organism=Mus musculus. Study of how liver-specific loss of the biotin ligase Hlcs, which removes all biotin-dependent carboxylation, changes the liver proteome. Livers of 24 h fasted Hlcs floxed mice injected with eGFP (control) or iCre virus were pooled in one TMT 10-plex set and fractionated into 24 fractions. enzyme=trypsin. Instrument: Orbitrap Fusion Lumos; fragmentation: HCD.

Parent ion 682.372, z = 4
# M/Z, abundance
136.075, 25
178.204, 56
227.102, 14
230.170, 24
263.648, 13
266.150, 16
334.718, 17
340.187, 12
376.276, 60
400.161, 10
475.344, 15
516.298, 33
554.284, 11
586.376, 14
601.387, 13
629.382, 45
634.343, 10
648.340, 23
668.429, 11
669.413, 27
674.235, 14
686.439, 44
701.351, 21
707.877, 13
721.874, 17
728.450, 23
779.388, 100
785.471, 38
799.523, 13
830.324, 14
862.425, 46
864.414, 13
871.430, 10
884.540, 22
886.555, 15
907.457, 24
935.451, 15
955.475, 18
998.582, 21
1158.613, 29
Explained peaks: 376.276: y1, 475.344: y2, 686.439: y4, 799.523: y5, 886.555: y6, 516.298: b4, 629.382: b5, 728.450: b6, 785.471: b7, 884.540: b8, 998.582: b9, 1158.613: b10, 648.340: b11(2+), 721.874: b12(2+), 779.388: b13(2+), 871.430: b15(2+), 668.429: y4-H2O, 669.413: y4-NH3, 334.718: y4-H2O(2+), 862.425: b15-H2O(2+), 955.475: b17-H2O(2+), 601.387: a5, 400.161: int(HFD), 230.170: whole tag
Peptide call: [TMT6plex]-AGASIVGVNC[Carbamidomethyl]HFDPSVSLQT[Dehydrated]VK[TMT6plex] 90%
Modified residues: a TMT 6/10/11-plex tag on the N-terminus, carbamidomethylation on C10, dehydration on T20 and a TMT 6/10/11-plex tag on K22 | Intensity explained: 71% | Cleavages seen: 16 of 21 | Protein match: Betaine--homocysteine S-methyltransferase 1 (Bhmt, O35490)